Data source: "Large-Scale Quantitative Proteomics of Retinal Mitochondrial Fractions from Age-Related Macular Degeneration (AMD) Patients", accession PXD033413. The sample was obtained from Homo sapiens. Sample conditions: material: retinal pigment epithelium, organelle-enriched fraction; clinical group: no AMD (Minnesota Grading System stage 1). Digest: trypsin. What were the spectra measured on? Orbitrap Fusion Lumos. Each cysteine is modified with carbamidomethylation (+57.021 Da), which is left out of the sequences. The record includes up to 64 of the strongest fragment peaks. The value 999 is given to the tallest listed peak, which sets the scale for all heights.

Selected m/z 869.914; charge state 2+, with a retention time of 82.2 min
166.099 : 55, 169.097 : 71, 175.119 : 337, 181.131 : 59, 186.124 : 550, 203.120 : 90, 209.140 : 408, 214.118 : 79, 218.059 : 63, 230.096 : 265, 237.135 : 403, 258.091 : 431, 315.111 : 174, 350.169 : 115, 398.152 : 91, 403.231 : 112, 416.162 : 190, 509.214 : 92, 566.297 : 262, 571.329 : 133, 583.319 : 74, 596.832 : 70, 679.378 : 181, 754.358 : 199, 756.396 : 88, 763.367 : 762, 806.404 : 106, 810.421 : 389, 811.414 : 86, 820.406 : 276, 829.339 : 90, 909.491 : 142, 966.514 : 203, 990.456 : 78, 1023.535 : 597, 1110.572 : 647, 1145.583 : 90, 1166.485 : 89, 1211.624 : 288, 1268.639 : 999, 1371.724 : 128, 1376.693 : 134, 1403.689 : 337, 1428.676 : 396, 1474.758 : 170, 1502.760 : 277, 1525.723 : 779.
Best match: NVPCGTSGGVMIYIDR, 0.99
Modified residues: only the fixed ones
Chemical formula: C73H119N21O24S2
Calculated monoisotopic mass: 1737.8178 Da
Share of listed intensity explained: 69%
Cleavages seen: 13 of 15
Protein: Erlin-1 (ERLIN1, O75477)
Measured neutral mass: 1737.813 Da
Peak annotations: y(1) (175.119), a(2) (186.124), b(2) (214.118), CG internal (218.059), PC-CO internal (230.096), PC internal (258.091), PCG internal (315.111), y(3) (403.231), PCGT internal (416.162), y(4) (566.297), y(5) (679.378), y(14)-H2O++ (754.358), y(14)++ (763.367), y(6) (810.421), y(7) (909.491), y(8) (966.514), y(9) (1023.535), y(10) (1110.572), y(11) (1211.624), y(12) (1268.639), y(13) (1428.676), y(14) (1525.723)